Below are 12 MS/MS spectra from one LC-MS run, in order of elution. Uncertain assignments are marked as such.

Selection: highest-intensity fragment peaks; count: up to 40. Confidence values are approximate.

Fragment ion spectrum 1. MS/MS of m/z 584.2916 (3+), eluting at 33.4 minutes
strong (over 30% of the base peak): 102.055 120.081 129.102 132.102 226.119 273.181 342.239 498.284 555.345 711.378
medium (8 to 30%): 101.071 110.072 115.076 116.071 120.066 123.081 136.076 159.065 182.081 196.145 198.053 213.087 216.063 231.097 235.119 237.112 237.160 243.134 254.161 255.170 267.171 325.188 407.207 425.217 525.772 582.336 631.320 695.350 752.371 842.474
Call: KTAPFDSRFPNQNQT
Confidence: fairly high, 90%
Mods: none | Elemental formula: C76H115N23O25 | Monoisotopic mass: 1749.8434 Da | Protein's organism: Mus musculus | Residues whose order the peaks leave open: K1-F9, P10-N11
Peak annotations: y1 +T at 120.066 | b9++ at 525.772 | b11++ +PN at 631.320 | b12++ +Q at 695.350 | b13++ +N at 752.371 | y1-H2O at 102.055 | y2-NH3 at 231.097 | Imm-Q at 101.071 | Imm-F at 120.081

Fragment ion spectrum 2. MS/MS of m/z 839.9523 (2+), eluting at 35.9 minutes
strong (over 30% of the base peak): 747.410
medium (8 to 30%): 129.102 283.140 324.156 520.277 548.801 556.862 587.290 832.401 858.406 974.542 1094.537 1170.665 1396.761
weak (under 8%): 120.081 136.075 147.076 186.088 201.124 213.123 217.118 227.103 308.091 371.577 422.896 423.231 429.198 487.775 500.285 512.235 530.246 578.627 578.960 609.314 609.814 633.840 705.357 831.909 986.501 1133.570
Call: NAPPEPVPPPRAAPAPT
Confidence: fairly high, 90%
Mods: none | Elemental formula: C76H119N21O22 | Monoisotopic mass: 1677.8839 Da | Protein's organism: Mus musculus | Residues whose order the peaks leave open: N1-A2, P4-E5, P6-V7, P8-A15, P16-T17
Peak annotations: y2 +PT at 217.118 | y10 at 974.542 | y10++ at 487.775 | y12 +PV at 1170.665 | y14 +PE at 1396.761 | y15++ +P at 747.410 | b2 +NA at 186.088 | b3 +P at 283.140 | b7 at 705.357 | int(PE) at 227.103 | int(PPE) at 324.156 | int(PPEPV) at 520.277

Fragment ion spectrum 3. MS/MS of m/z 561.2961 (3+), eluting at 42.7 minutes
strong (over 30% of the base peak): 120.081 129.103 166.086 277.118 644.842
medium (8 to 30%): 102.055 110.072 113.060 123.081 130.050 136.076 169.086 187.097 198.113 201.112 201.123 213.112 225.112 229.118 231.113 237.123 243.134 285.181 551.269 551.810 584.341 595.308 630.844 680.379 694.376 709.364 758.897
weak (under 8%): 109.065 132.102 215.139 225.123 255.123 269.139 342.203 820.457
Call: ADAHRPKLNEGVVEF
Confidence: fairly high, 90%
Mods: none | Elemental formula: C74H116N22O23 | Monoisotopic mass: 1680.8584 Da | Protein's organism: Mus musculus | Residues whose order the peaks leave open: A1-R5, P6-G11
Peak annotations: y1 +F at 166.086 | b5 at 551.269 | b11++ at 595.308 | b12++ +V at 644.842 | b13++ +V at 694.376 | b14++ +E at 758.897 | y2-H2O at 277.118 | int(VE-CO) at 201.123 | int(VE) at 229.118 | Imm-E at 102.055 | Imm-H at 110.072 | Imm-F at 120.081

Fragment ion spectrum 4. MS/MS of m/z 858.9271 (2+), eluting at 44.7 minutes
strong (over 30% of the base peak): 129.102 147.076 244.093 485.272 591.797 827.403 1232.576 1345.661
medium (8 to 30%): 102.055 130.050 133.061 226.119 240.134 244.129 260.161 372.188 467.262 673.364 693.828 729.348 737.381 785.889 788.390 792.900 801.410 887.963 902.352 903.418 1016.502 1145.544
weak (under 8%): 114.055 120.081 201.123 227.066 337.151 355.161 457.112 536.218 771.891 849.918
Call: DQKLSELDDRADALQ
Confidence: high, 99%
Mods: none | Elemental formula: C70H117N21O29 | Monoisotopic mass: 1715.8326 Da | Residues whose order the peaks leave open: R10-D12
Peak annotations: y1 +Q at 147.076 | y2 +L at 260.161 | y6 at 673.364 | y7 +D at 788.390 | y8 +D at 903.418 | y9 +L at 1016.502 | y10 +E at 1145.544 | y11 +S at 1232.576 | y12 +L at 1345.661 | y13++ +K at 737.381 | y14++ +Q at 801.410 | b2 +DQ at 244.093 | b3 +K at 372.188 | b4 +L at 485.272 | b12++ at 693.828 | b13++ +A at 729.348 | b14++ +L at 785.889 | y1-NH3 at 130.050 | y14-NH3++ at 792.900 | b2-NH3 at 227.066 | b3-NH3 at 355.161 | b4-H2O at 467.262 | b10-H2O++ at 591.797 | p-H2O++ at 849.918 | int(LS) at 201.123 | Imm-E at 102.055

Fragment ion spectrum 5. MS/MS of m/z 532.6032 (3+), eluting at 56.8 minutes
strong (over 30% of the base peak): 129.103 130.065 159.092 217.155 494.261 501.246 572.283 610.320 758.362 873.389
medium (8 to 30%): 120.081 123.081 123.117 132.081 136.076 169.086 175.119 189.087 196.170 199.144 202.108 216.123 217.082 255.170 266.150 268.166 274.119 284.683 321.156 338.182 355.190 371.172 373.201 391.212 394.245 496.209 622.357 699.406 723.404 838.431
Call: SEKPPAIDWAYYR
Confidence: high, 99%
Mods: none | Elemental formula: C75H106N18O21 | Monoisotopic mass: 1594.7780 Da | Protein's organism: Mus musculus | Residues whose order the peaks leave open: S1-E2, K3-A6
Peak annotations: y1 +R at 175.119 | y2 +Y at 338.182 | y3 +Y at 501.246 | y4 +A at 572.283 | y5 +W at 758.362 | y6 +D at 873.389 | b2 +SE at 217.082 | b6 at 610.320 | b7 +I at 723.404 | b8 +D at 838.431 | y2-NH3 at 321.156 | y5-NH3++ at 371.172 | a2 at 189.087 | int(PPA) at 266.150 | int(KPPA) at 394.245 | int(PPAID) at 494.261 | Imm-Y at 136.076 | Imm-W at 159.092

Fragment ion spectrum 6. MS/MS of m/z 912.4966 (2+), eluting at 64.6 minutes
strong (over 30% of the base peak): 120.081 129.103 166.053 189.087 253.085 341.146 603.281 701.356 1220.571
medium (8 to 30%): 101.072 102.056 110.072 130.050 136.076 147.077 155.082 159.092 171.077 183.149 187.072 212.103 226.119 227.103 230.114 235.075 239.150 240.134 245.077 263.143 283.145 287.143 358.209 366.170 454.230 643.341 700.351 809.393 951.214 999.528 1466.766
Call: KQTPQLEAWVREPLE
Confidence: fairly high, 90%
Mods: none | Elemental formula: C82H130N22O25 | Monoisotopic mass: 1822.9577 Da | Protein's organism: Mus musculus | Residues whose order the peaks leave open: K1-T3, P4-E7, A8-V10, R11-E12, P13-E15
Peak annotations: y5 at 643.341 | y8 +AWV at 999.528 | b3 +KQT at 358.209 | b12 at 1466.766 | y1-H2O at 130.050 | b2-H2O at 239.150 | b2-NH3 at 240.134 | Imm-Q at 101.072 | Imm-E at 102.056 | Imm-W at 159.092

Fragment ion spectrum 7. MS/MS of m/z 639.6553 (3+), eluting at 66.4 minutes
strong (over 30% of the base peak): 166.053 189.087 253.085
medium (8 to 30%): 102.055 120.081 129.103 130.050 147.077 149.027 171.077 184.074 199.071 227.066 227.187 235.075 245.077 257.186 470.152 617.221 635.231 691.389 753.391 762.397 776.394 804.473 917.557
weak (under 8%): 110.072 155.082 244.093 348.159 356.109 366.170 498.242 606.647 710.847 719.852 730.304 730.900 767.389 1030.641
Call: EDENFILKHTGPGILSM[Oxidation]
Confidence: fairly high, 90%
Mods: oxidation on M17 | Elemental formula: C84H133N21O28S | Monoisotopic mass: 1915.9350 Da | Protein's organism: Mus musculus | Residues whose order the peaks leave open: E1-D2, E3-F5, I6-G13
Peak annotations: y1 +M[Oxidation] at 166.053 | y2 +S at 253.085 | y3 +L at 366.170 | b2 +ED at 245.077 | b5 +ENF at 635.231 | b13++ at 719.852 | b14++ +I at 776.394 | y2-CH4SO at 189.087 | y2-H2O at 235.075 | y3-H2O at 348.159 | b2-H2O at 227.066 | b3-H2O at 356.109 | b4-H2O at 470.152 | b5-H2O at 617.221 | b6-H2O at 730.304 | b13-H2O++ at 710.847 | b14-H2O++ at 767.389 | a1 at 102.055 | int(GP) at 155.082 | int(EN) at 244.093 | Imm-H at 110.072 | Imm-F at 120.081

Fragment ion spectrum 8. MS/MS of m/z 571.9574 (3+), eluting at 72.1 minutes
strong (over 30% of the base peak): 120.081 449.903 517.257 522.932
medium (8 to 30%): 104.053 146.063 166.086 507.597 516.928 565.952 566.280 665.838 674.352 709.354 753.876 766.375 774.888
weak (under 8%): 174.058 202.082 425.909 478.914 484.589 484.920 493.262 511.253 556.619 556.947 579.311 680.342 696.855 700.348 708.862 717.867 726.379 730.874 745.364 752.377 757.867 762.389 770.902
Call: [Acetyl]-MNYLRRRLSDSNF
Confidence: fairly high, 90%
Mods: acetylation on the N-terminus | Elemental formula: C73H116N24O22S | Monoisotopic mass: 1712.8417 Da | Protein's organism: Mus musculus | Residues whose order the peaks leave open: N2-D10
Peak annotations: y1 +F at 166.086 | y12++ at 770.902 | b1 +[Acetyl]-M at 174.058 | b10++ at 674.352 | b11++ +S at 717.867 | b12++ +N at 774.888 | y12-NH3++ at 762.389 | b10-NH3++ at 665.838 | b11-H2O++ at 708.862 | b11-NH3++ at 709.354 | b12-NH3++ at 766.375 | a1 at 146.063 | p-H2O+++ at 565.952 | p-NH3+++ at 566.280 | int(SN) at 202.082 | Imm-M at 104.053 | Imm-F at 120.081

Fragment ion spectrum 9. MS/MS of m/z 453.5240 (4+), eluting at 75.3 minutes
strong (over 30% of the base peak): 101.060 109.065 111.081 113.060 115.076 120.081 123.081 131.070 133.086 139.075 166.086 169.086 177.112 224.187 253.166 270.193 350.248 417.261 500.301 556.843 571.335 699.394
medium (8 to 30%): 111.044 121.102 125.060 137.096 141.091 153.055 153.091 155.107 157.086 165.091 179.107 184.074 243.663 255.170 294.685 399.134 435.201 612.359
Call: LRFPGQLNADLRKLAV
Confidence: fairly high, 90%
Mods: none | Elemental formula: C82H139N25O21 | Monoisotopic mass: 1810.0577 Da | Residues whose order the peaks leave open: L1-R2, P4-G5, N8-D10, L11-V16
Peak annotations: y6++ at 350.248 | y9++ +NAD at 500.301 | y10++ +L at 556.843 | b2 +LR at 270.193 | b3 +F at 417.261 | b5 +PG at 571.335 | b6 +Q at 699.394 | y11-NH3++ at 612.359 | b2-NH3 at 253.166 | Imm-F at 120.081

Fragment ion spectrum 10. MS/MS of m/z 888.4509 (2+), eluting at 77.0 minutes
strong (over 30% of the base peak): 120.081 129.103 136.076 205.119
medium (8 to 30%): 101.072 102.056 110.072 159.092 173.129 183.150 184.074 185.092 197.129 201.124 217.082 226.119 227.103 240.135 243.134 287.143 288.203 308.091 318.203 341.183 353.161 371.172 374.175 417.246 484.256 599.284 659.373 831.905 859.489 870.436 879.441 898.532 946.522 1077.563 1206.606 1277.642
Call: [Gln->pyro-Glu]-QKTGTAEMSSILEERI
Confidence: high, 99%
Mods: cyclisation to pyroglutamate on the N-terminus | Elemental formula: C74H126N20O28S | Monoisotopic mass: 1774.8771 Da | Protein's organism: Mus musculus | Residues whose order the peaks leave open: Q1-K2, G4-T5, S10-I11, L12-E13, R15-I16
Peak annotations: y2 +RI at 288.203 | y3 +E at 417.246 | y5 +LE at 659.373 | y7 +SI at 859.489 | y8 +S at 946.522 | y9 +M at 1077.563 | y10 +E at 1206.606 | y11 +A at 1277.642 | b2 +[Gln->pyro-Glu]-QK at 240.135 | b3 +T at 341.183 | p-H2O++ at 879.441 | Imm-Q at 101.072 | Imm-E at 102.056

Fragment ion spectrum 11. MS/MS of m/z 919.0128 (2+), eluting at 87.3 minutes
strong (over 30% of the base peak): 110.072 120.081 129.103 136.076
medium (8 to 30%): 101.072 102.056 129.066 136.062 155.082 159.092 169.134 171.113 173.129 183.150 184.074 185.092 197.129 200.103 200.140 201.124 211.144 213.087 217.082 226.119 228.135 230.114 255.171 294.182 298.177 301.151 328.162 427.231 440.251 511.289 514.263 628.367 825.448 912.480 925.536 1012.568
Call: AQQVSPTLSPLSPITQAV
Confidence: fairly high, 90%
Mods: none | Elemental formula: C81H137N21O27 | Monoisotopic mass: 1835.9993 Da | Protein's organism: Mus musculus | Residues whose order the peaks leave open: A1-Q2, P6-L8, P10-S12, P13-V18
Peak annotations: y6 at 628.367 | y9 +PLS at 925.536 | y10 +S at 1012.568 | b2 +AQ at 200.103 | b3 +Q at 328.162 | b4 +V at 427.231 | b5 +S at 514.263 | b8 +PTL at 825.448 | b9 +S at 912.480 | y2-H2O at 171.113 | int(LSP) at 298.177 | int(TQA) at 301.151 | int(PITQ) at 440.251 | int(PITQA) at 511.289 | Imm-Q at 101.072

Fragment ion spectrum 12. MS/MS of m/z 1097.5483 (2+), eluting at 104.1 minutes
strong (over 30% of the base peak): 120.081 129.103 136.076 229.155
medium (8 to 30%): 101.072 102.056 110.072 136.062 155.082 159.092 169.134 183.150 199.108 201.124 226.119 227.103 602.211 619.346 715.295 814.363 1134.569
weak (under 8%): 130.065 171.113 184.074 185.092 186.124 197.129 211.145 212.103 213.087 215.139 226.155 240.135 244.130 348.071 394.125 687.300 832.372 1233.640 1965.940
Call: EPYDDIVGETVEKTEFIPL
Confidence: low, 60%
Competing matches: something unlisted - low, 40%
Peak annotations: y2 +PL at 229.155 | b2 +EP at 227.103 | b7 at 832.372 | b17 at 1965.940 | y2-H2O at 211.145 | b5-H2O at 602.211 | b6-H2O at 715.295 | b7-H2O at 814.363 | a1 at 102.056 | a2 at 199.108 | int(TV) at 201.124 | int(YDD) at 394.125 | Imm-F at 120.081 | Imm-Y at 136.076

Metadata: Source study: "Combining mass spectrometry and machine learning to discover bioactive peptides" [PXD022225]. The sample is from Mus musculus. Peptidome map of seven metabolically active mouse tissues (liver, muscle, ileum, brain, pancreas, epididymal and subcutaneous fat) from four diabetes-research mouse groups: leptin receptor-deficient db/db versus db/+ on C57BL/KS, and C57BL/6J on low-fat versus high-fat diet, with 12 animals per group. The data were used to train a machine learning model that ranks candidate bioactive peptides, some of which were then tested for function. Heat-stabilized tissue extracted with 0.5% acetic acid or 6 M urea, 10 kDa MWCO filtration, C8 StageTips, no reduction/alkylation; nano-LC C18 160 min gradient on Q Exactive/QE HF, top6 HCD DDA. Recorded for this sample: material: brain; strain: C57BL/KS; genotype: Lepr db/+; health: lean control; time: age 15 weeks. Digestion protocol: none (no protease). Spectra were acquired by HCD fragmentation.